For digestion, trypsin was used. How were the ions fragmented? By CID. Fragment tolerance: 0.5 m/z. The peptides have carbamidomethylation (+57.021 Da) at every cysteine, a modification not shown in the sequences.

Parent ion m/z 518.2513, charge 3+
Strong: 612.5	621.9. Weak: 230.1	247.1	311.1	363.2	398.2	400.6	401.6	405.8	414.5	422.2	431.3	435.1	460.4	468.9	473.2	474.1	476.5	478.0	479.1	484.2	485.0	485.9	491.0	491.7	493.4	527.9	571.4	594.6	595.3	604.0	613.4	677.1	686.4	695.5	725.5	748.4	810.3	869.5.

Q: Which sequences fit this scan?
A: YM[+15.9949]TSGQGSLTLNHK
Confidence in the match: very strong
Not ruled out: nothing close

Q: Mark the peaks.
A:
311.1	b2
398.2	y3
493.4	y4-H2O
527.9	y10 2+
571.4	y11 2+
595.3	y5-NH3
612.5	y5
613.4	y5 M+1
621.9	y12 2+
725.5	y6
810.3	b8-H2O
869.5	y8

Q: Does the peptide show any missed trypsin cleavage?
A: None present.

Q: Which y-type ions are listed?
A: y3, y5, y6, y8, y10, y11 and y12.

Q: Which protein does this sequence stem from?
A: Rho GTPase-activating protein 32 (Arhgap32, Q811P8, Mus musculus), residues 1929 to 1942.